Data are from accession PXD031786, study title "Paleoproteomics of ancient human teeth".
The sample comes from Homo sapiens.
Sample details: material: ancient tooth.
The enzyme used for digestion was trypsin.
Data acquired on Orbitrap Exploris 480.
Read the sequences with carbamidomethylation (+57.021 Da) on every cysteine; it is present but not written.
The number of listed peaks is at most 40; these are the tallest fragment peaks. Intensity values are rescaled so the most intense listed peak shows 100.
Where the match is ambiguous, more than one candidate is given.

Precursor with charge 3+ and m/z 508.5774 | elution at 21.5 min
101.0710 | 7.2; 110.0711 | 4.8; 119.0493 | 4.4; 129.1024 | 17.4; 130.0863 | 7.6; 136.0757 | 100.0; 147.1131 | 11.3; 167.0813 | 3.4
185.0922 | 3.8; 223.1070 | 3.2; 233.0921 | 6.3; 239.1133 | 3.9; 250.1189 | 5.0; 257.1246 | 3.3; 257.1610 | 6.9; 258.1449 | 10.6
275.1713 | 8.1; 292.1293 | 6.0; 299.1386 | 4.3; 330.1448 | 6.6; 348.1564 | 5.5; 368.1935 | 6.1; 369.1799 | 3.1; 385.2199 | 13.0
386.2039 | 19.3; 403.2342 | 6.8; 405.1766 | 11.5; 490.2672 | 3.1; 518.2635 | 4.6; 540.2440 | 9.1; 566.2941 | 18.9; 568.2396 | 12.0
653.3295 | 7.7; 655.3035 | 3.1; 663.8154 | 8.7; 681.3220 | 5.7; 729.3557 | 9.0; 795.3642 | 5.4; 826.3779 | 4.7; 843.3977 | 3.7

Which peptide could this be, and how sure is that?
YPSYGLNYYQQK, 99%

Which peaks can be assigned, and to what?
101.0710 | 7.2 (Q immonium); 110.0711 | 4.8 (?); 119.0493 | 4.4 (?); 129.1024 | 17.4 (y1-H2O); 130.0863 | 7.6 (y1-NH3); 136.0757 | 100.0 (Y immonium); 147.1131 | 11.3 (y1); 167.0813 | 3.4 (internal PS-H2O)
185.0922 | 3.8 (internal PS); 223.1070 | 3.2 (?); 233.0921 | 6.3 (?); 239.1133 | 3.9 (?); 250.1189 | 5.0 (?); 257.1246 | 3.3 (internal QQ); 257.1610 | 6.9 (y2-H2O); 258.1449 | 10.6 (y2-NH3)
275.1713 | 8.1 (y2); 292.1293 | 6.0 (internal YQ); 299.1386 | 4.3 (?); 330.1448 | 6.6 (b3-H2O); 348.1564 | 5.5 (b3); 368.1935 | 6.1 (?); 369.1799 | 3.1 (?); 385.2199 | 13.0 (y3-H2O)
386.2039 | 19.3 (y3-NH3); 403.2342 | 6.8 (y3); 405.1766 | 11.5 (internal PSYG); 490.2672 | 3.1 (?); 518.2635 | 4.6 (internal PSYGL); 540.2440 | 9.1 (a5); 566.2941 | 18.9 (y4); 568.2396 | 12.0 (b5)
653.3295 | 7.7 (a6); 655.3035 | 3.1 (?); 663.8154 | 8.7 (?); 681.3220 | 5.7 (b6); 729.3557 | 9.0 (y5); 795.3642 | 5.4 (b7); 826.3779 | 4.7 (y6-NH3); 843.3977 | 3.7 (y6)

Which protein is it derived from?
Kappa-casein (CSN3, P02668, Bos taurus), residues 56 to 67.

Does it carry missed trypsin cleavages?
No missed cleavages.

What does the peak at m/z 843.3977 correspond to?
The ion y6 gives the peak at m/z 843.3977; it corresponds to the last 6 residues (NYYQQK), charge 1+.

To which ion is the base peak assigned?
The signal at m/z 136.0757 corresponds to Y immonium, namely the immonium ion of tyrosine.